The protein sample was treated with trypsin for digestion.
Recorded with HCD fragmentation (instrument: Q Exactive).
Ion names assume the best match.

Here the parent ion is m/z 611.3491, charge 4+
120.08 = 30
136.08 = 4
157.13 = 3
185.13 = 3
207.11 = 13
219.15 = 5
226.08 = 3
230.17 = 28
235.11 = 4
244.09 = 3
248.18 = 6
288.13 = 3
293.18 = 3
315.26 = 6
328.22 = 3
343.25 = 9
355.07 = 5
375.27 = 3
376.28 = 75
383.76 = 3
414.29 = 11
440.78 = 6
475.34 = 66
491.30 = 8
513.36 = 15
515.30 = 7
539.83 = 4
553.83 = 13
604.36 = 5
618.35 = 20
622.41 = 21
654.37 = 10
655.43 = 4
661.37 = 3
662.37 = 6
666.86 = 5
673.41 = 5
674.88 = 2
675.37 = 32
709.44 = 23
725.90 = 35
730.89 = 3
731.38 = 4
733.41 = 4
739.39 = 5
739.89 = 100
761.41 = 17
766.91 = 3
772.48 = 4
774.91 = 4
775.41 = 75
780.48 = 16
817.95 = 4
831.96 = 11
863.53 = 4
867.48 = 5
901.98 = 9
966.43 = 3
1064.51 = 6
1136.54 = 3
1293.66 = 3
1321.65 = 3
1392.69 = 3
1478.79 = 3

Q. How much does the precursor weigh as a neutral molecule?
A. Using (m/z − 1.00728) × 4, the mass is 2441.367 Da.

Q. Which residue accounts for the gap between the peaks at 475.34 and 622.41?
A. It works out to 147.07, which fits phenylalanine (F) (residue mass 147.07).

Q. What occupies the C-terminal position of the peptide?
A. K, that is, lysine.

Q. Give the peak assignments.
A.
mz,ion
120.08,imm. F
157.13,int. AI-CO
185.13,int. AI
207.11,int. SF-CO
226.08,int. EN-H2O
230.17,tag ion
235.11,int. SF
244.09,int. EN
315.26,a1
343.25,b1
376.28,y1
383.76,b5++
414.29,b2
440.78,b6++
475.34,y2
513.36,b3
553.83,b8++
618.35,b9++
622.41,y3
666.86,b10-NH3++
675.37,b10++
709.44,y4
730.89,b11-H2O++
731.38,b11-NH3++
739.89,b11++
766.91,b12-NH3++
775.41,b12++
780.48,y5
831.96,b13++
863.53,b6-NH3
867.48,b14++
901.98,b15-H2O++
1478.79,b11

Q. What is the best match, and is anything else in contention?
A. (tmt)-IAVPRNPEENEAIASFVK(tmt)
Match probability: 99%
Not ruled out: none found

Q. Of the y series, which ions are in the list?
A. y1, y2, y3, y4 and y5.

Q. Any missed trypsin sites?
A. The peptide has 1, after R5.

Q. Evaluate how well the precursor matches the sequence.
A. Theory gives m/z 611.3494; the error is then -0.5 ppm.